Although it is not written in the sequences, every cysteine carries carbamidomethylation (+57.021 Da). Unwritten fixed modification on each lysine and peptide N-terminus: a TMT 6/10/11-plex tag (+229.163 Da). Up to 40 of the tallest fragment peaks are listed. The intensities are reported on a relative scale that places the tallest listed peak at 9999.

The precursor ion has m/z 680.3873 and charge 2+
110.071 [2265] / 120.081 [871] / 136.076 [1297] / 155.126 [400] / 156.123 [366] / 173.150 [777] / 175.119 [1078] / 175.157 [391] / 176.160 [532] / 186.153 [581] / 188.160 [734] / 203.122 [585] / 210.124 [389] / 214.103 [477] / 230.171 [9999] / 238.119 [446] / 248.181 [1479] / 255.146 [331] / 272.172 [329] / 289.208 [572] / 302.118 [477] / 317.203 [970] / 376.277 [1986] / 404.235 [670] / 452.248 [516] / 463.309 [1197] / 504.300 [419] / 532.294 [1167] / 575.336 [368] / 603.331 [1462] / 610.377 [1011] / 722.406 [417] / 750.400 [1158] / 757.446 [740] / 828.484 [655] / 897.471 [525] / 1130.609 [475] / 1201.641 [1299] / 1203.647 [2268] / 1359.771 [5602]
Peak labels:
  376.28 y1
  463.31 y2
  610.38 y3
  757.45 y4
  828.48 y5
  317.20 b1
  404.24 b2
  532.29 b3
  603.33 b4
  750.40 b5
  897.47 b6
  289.21 a1
  504.30 a3
  575.34 a4
  722.41 a5
  1359.77 p
  120.08 immonium F
  230.17 tag ion
Candidate: SSQAFFSK
Conf.: 0.99
Mods: only the fixed ones | Elemental formula: C57[13C]8H100N12[15N]2O17 | Calculated mass: 1358.7600 Da | Error: +0.0 ppm | Backbone bonds with an ion: 7 of 7 | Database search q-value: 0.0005 | Protein: U3 small nucleolar ribonucleoprotein protein MPP10 (MPHOSPH10, O00566) | Location: 642-649 | Precursor neutral mass: 1358.760 Da | Order not shown by the fragments: none

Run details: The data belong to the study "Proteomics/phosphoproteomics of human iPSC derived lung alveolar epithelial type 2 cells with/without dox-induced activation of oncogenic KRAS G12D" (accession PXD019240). The analysed material came from Homo sapiens. The sample: strain: iPSC line with NKX2-1 GFP and SFTPC tdTomato reporters; material: iPSC-derived alveolar epithelial type 2 cells; genotype: doxycycline-inducible KRAS G12D in AAVS1; extract: whole proteome; tmt mix: doxycycline vs vehicle. Digest: trypsin. MS/MS acquired on Q Exactive HF-X. The software merged each recognised isotope cluster into one peak at charge 1.